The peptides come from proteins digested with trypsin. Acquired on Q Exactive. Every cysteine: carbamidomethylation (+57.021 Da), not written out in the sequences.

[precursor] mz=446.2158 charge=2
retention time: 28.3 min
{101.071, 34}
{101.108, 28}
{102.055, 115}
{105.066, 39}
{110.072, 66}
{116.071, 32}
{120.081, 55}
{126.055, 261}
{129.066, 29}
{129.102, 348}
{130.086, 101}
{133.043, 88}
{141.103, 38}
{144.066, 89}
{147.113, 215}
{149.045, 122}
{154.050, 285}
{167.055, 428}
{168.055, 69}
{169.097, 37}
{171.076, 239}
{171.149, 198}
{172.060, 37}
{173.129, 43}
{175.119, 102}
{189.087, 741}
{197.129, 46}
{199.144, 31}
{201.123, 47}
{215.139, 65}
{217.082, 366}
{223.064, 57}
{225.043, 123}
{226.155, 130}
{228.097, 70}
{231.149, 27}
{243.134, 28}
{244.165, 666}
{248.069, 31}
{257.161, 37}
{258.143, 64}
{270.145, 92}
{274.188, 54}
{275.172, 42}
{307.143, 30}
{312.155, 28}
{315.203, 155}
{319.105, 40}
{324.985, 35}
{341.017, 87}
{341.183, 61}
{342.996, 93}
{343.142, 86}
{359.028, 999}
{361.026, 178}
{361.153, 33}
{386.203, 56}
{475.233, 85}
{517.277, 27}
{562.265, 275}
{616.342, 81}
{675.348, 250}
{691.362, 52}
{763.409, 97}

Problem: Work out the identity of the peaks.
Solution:
m/z 147.11: y(1)
m/z 244.17: y(2)
m/z 315.20: y(3)
m/z 475.23: y(4)
m/z 562.27: y(5)
m/z 675.35: y(6)
m/z 217.08: b(2)
m/z 129.10: y(1)-H2O
m/z 130.09: y(1)-NH3
m/z 226.16: y(2)-H2O
m/z 312.16: b(3)-H2O
m/z 189.09: a(2)
m/z 319.11: internal-SCA
m/z 343.14: internal-LSC-H2O
m/z 361.15: internal-LSC
m/z 101.11: immonium K
m/z 102.06: immonium E
m/z 133.04: immonium C(cam)

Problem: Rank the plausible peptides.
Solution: SELSCAPK
Est. probability: 0.99
Runners-up: none close